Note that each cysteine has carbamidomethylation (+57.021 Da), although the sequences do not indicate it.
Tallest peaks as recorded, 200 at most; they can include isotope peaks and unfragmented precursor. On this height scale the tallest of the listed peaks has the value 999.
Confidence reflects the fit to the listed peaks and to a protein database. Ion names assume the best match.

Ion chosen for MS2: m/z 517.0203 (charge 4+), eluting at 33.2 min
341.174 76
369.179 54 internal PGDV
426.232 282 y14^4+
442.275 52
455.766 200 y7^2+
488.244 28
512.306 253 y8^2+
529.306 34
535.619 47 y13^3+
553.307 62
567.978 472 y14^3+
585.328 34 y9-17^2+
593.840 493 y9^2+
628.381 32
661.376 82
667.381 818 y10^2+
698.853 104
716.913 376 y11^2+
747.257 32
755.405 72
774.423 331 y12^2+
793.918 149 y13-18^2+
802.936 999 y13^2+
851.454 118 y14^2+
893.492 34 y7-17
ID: EAYPGDVFYLHSRLLER
Confidence: confident, 99%
PTMs: none
Elemental formula: C95H141N25O27
Share of listed intensity explained: 89%
Cleavages seen: 8 of 16
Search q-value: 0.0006
Protein match: ATP synthase subunit alpha, chloroplastic (atpA, P56757)
Taxon: Arabidopsis thaliana
Observed mass: 2064.052 Da

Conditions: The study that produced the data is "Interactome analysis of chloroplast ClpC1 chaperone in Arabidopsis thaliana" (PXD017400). The sample is from Arabidopsis thaliana. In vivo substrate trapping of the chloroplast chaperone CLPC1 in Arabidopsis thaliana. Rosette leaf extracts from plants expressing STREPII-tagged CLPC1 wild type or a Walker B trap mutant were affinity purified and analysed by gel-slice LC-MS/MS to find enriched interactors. The sample: material: rosette leaf, StrepTactin affinity eluate. Enzyme used for proteolysis: trypsin. Acquisition instrument: Q Exactive.